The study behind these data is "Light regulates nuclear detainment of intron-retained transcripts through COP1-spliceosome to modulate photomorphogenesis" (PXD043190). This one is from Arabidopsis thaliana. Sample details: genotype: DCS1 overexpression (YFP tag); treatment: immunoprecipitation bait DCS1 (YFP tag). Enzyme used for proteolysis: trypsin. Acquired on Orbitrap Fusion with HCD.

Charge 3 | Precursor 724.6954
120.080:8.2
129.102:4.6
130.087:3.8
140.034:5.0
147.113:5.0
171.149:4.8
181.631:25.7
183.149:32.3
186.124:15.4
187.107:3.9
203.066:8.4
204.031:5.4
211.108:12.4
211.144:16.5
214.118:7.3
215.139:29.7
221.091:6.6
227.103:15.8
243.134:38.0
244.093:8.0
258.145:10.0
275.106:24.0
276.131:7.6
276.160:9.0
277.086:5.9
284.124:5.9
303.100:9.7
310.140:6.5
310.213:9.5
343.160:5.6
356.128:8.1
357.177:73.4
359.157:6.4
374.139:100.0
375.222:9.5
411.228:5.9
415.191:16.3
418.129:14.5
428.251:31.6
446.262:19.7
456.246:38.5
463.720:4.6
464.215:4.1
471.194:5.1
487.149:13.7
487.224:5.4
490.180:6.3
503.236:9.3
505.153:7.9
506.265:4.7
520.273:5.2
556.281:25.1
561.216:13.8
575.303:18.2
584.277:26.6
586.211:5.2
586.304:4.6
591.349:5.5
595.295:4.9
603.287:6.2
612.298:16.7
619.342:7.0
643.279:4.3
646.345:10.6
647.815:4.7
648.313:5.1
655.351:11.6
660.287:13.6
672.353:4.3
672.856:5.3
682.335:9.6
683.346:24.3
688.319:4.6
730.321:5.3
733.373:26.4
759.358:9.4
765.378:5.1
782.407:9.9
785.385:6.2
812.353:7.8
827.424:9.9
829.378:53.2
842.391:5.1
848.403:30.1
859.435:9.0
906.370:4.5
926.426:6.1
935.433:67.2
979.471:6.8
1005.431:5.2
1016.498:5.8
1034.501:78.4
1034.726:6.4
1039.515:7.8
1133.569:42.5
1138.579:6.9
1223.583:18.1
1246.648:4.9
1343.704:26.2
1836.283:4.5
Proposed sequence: IENVPEM(+15.99)PLVVSDSAEAVEK 0.99
Modified residues: oxidation on M7
Monoisotopic mass: 2171.0668 Da
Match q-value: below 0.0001
Observed mass: 2171.064 Da
What each peak is:
* 129.102 = y1-H2O
* 130.087 = y1-NH3
* 147.113 = y1
* 183.149 = int. PL-CO
* 186.124 = int. NV-CO
* 187.107 = int. VS
* 203.066 = int. SD
* 211.144 = int. PL
* 214.118 = int. NV
* 215.139 = a2
* 227.103 = int. PE
* 243.134 = b2
* 244.093 = int. EN
* 258.145 = y2-H2O
* 276.160 = y2
* 277.086 = int. EM(+15.99)
* 310.213 = int. PLV
* 343.160 = int. ENV
* 356.128 = int. PEM(+15.99)-H2O
* 357.177 = b3
* 359.157 = int. SAEA
* 374.139 = int. PEM(+15.99)
* 375.222 = y3
* 428.251 = y4-H2O
* 446.262 = y4
* 456.246 = b4
* 471.194 = int. PEM(+15.99)P
* 487.224 = int. EM(+15.99)PL
* 575.303 = y5
* 584.277 = int. PEM(+15.99)PL
* 646.345 = y6
* 672.353 = y13^2
* 672.856 = y13^2 iso1
* 682.335 = b6
* 683.346 = int. PEM(+15.99)PLV
* 733.373 = y7
* 765.378 = b7-CH4SO
* 812.353 = b7-NH3
* 829.378 = b7
* 848.403 = y8
* 926.426 = b8
* 935.433 = y9
* 1016.498 = y10-H2O
* 1034.501 = y10
* 1039.515 = b9
* 1133.569 = y11
* 1138.579 = b10
* 1246.648 = y12
* 1343.704 = y13